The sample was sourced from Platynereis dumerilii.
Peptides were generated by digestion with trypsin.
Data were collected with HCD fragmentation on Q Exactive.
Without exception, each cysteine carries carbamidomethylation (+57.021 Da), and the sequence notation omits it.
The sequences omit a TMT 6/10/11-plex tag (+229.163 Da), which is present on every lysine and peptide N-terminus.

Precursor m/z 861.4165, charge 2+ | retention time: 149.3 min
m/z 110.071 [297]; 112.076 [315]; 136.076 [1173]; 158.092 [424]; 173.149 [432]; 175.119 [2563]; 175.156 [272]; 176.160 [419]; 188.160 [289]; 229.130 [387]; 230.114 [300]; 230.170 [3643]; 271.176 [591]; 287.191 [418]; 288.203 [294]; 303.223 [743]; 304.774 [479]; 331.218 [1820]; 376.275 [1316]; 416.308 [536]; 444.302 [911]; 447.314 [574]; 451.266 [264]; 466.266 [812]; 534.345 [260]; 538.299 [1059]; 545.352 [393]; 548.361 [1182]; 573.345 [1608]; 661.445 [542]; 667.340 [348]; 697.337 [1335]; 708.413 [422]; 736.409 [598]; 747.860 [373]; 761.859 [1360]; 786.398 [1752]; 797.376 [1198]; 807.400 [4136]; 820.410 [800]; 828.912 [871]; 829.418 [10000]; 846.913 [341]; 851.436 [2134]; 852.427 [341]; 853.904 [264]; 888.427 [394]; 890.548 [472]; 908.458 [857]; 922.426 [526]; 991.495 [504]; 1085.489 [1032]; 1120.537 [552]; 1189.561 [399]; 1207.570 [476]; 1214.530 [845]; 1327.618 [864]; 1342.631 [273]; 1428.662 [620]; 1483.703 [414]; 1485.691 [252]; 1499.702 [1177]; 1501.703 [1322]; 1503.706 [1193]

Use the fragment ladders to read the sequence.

The precursor sits at m/z 861.4165 with charge 2+, so the neutral mass is 1720.818 Da.

y series from the C-terminal end, starting value H2O + H+ (19.018):
y1 175.119: +156.101 = R
y2 288.203: +113.084 = L/I
y3 451.266: +163.063 = Y
y4 538.299: +87.033 = S
y5 667.340: +129.041 = E
From the last y ion to the intact peptide (MH+): 1054.49 = an unread stretch

The b ladder begins at 1.007 (a proton) and is read from the N-terminus:
b1 331.218: +330.211 = T with the terminal +229.16
b2 444.302: +113.084 = L/I
b3 573.345: +129.043 = E
b4 736.409: +163.064 = Y
b5 851.436: +115.027 = D
b6 908.458: +57.022 = G

From b 908.458, y 667.340 and the neutral mass: 147.04 = M(+15.99)

With a calculated mass of 1720.818 Da, TIEYDGM[+15.9949]ESYLR is the matched peptide. The mass differences alone cannot distinguish L from I.

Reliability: very high, 99%
Ions assigned:
mz,ion
136.076,imm. Y
158.092,y1-NH3
175.119,y1
230.170,intact tag
271.176,y2-NH3
288.203,y2
303.223,a1
331.218,b1
416.308,a2
444.302,b2
451.266,y3
538.299,y4
545.352,a3
573.345,b3
667.340,y5
708.413,a4
736.409,b4
807.400,y7-CH4SO
829.418,precursor-CH4SO++
851.436,b5
908.458,b6
922.426,y8-CH4SO
991.495,b7-CH4SO
1085.489,y9-CH4SO
1120.537,b8-CH4SO
1207.570,b9-CH4SO
1214.530,y10-CH4SO
1327.618,y11-CH4SO